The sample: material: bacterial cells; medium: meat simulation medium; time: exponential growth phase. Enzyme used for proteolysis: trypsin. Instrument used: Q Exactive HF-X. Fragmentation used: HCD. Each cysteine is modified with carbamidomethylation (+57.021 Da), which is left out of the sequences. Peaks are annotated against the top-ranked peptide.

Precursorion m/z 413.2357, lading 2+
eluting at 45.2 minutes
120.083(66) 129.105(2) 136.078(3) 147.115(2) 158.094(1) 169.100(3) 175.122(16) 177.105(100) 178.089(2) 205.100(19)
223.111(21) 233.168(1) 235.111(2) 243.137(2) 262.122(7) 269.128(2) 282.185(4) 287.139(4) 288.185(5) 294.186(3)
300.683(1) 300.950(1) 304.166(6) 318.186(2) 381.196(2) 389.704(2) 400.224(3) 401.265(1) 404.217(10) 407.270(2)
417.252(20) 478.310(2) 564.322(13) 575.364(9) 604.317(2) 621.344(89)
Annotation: y1 at 147.115; y2 at 294.186; y3 at 407.270; y4 at 478.310; y5 at 575.364; y5^2 at 288.185; y1-H2O at 129.105; a2 at 223.111; int(PAL) at 282.185; imm. F at 120.083; imm. Y at 136.078
Match: SYPALFK
Confidence in the match: almost certain
Modified residues: none; Calculated mass: 824.4432 Da; Measured neutral mass: 824.457 Da; Order taken from the database: S1-Y2